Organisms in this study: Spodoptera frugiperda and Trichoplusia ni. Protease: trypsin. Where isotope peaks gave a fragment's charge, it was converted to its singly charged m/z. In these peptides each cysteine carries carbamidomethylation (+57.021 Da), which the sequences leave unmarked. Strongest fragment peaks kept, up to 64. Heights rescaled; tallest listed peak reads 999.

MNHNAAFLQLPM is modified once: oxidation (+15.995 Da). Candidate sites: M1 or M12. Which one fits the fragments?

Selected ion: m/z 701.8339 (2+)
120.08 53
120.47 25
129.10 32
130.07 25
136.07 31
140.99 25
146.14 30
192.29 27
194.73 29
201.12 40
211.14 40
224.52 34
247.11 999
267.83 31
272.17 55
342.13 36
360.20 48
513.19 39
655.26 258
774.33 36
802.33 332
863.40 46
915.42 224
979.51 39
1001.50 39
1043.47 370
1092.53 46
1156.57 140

Modification site M1, peptide M(ox)NHNAAFLQLPM. A fit to y2 at 247.11, b7 at 802.33 and b9 at 1043.47 is obtained with M1 and not with M12.

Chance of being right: 0.98
Peak annotations:
mz,ion
247.11,y2
360.20,y3
513.19,b4
655.26,b6
802.33,b7
915.42,b8
1043.47,b9
211.14,int LP
120.08,Imm-F